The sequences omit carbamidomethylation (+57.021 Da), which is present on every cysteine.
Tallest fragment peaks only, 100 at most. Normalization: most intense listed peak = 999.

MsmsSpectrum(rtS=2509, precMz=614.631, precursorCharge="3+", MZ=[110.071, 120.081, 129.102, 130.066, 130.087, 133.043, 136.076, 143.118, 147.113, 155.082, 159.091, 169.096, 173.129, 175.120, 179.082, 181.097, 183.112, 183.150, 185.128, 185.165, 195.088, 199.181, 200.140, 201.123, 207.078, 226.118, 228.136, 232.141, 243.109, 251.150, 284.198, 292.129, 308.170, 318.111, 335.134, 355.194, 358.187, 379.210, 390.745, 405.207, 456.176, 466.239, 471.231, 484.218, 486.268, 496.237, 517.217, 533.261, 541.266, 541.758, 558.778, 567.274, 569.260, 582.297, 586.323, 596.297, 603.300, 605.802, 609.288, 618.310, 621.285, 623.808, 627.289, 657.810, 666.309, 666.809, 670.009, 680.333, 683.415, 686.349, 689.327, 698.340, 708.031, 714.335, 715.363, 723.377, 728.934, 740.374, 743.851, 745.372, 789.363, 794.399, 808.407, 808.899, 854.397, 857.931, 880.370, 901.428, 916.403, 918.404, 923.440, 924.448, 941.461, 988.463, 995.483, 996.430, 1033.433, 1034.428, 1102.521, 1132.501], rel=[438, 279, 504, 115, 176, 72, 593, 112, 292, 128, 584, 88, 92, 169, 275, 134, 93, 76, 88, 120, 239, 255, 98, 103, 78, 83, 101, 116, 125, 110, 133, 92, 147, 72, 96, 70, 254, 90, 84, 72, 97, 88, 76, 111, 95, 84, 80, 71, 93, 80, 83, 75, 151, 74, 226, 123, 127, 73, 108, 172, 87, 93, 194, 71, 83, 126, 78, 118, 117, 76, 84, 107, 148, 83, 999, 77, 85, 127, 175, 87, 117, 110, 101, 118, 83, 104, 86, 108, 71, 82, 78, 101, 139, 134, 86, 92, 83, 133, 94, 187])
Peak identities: nothing assigned
Candidate peptides: no peptide assigned

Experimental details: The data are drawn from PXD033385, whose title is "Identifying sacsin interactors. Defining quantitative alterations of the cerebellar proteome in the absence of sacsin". Species in the dataset: Homo sapiens and Mus musculus. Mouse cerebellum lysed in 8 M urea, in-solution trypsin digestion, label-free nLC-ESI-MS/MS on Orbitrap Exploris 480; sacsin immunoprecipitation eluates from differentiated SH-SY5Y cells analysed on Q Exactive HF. The sample: strain: C57BL/6; material: cerebellum; genotype: wild type; extract: whole tissue lysate (8 M urea); method: Orbitrap Exploris 480. Digestion of the proteins employed trypsin. Fragmentation method: HCD.